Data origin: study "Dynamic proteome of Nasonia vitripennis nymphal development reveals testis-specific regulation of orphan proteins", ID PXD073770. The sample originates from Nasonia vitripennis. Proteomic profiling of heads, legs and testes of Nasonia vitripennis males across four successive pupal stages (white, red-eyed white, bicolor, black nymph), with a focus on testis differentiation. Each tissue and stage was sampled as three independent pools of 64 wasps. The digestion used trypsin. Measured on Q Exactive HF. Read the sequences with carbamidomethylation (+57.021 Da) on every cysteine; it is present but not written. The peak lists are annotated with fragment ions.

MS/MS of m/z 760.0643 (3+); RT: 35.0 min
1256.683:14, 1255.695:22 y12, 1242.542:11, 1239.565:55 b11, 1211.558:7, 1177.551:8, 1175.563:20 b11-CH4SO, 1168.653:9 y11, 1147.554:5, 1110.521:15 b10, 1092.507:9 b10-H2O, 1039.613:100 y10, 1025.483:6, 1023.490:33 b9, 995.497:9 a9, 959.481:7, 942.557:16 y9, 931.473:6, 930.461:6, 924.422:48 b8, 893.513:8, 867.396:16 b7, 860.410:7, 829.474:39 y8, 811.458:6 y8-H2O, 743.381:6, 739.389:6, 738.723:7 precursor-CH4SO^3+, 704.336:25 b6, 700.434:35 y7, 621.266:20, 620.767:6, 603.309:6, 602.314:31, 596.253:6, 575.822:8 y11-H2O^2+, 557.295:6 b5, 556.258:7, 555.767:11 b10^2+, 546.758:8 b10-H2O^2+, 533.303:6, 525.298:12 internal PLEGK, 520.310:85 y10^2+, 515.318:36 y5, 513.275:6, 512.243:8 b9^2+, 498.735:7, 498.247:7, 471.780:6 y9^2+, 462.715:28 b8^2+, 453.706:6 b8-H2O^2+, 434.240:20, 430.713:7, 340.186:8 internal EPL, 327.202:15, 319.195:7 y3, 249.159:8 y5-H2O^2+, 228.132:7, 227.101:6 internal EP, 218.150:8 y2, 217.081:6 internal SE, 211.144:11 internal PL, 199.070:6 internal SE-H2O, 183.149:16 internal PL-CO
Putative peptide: VRAETM(+15.99)YGVSEPLEGKPVTAK [confident, 99%]
Mods: oxidation on M6; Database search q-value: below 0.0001; Residues whose order the peaks leave open: V1-T5, G15-K16, P17-V18, A20-K21